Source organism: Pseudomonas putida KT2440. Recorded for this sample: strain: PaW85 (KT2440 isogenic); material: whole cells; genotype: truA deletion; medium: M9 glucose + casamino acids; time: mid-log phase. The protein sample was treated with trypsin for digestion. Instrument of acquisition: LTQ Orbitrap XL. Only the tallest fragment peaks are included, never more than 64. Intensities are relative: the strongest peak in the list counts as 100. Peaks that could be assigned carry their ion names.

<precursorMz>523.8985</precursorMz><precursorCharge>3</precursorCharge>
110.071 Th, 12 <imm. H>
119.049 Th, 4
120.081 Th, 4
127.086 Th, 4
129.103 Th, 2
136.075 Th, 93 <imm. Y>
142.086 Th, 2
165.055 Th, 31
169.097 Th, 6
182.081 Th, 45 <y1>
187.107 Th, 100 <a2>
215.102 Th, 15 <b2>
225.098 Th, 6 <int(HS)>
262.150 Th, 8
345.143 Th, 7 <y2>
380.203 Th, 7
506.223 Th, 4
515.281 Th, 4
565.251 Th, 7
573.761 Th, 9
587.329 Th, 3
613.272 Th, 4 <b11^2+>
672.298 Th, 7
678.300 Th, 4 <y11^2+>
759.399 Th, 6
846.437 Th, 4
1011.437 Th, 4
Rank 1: DVTDHSQKENAYY
Probability: 0.90
Alternative assignments: nothing close
Precursor error: -0.4 ppm | Intensity explained: 71% | Cleavages seen: 3 of 12 | Protein: Fe/S biogenesis protein NfuA (nfuA, Q88KB2) | Species: Pseudomonas putida | Neutral mass: 1568.674 Da | Order taken from the database: D1-V2, T3-A11